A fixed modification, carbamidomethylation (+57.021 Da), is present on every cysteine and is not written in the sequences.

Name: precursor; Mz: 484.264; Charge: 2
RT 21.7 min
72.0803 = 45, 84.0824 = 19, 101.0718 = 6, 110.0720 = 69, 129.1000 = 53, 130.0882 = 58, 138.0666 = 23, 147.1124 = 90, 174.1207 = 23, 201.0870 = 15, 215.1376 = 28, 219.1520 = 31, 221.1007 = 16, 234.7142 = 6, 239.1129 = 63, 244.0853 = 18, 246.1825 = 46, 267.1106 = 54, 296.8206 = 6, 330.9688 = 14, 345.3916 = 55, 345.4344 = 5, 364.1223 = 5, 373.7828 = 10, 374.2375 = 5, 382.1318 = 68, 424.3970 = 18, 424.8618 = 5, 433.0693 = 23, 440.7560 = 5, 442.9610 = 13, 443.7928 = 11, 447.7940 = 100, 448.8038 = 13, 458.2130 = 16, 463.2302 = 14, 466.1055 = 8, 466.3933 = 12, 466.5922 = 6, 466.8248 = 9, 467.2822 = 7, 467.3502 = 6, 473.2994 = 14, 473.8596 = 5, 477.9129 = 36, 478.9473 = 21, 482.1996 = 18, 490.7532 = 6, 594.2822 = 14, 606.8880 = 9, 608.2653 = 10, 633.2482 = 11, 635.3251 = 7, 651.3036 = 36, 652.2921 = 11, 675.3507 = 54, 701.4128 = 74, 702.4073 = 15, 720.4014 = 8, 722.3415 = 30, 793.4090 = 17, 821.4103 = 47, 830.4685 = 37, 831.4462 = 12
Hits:
#1 HEDIVGAVK	near certain
Modified residues: none
Monoisotopic mass: 966.5134 Da
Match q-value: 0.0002
Protein: mitochondrial processing peptidase (L484_021009, W9QID6)
Assigned peaks:
immonium V	72.08
immonium H	110.07
y1-18	129.10
y1-17	130.09
y1	147.11
a2	239.11
y2	246.18
b2	267.11
b3-18	364.12
y4	374.24
b3	382.13
y5	473.30
b5	594.28
b6	651.30
y7	701.41
b7	722.34
b8	821.41
y8	830.47

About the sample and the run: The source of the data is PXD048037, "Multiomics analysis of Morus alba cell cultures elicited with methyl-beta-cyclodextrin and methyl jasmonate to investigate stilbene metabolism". In terms of species, the sample is from Morus alba. Digestion of the proteins employed trypsin. Fragmentation: CID; instrument: 6550 iFunnel Q-TOF LC/MS.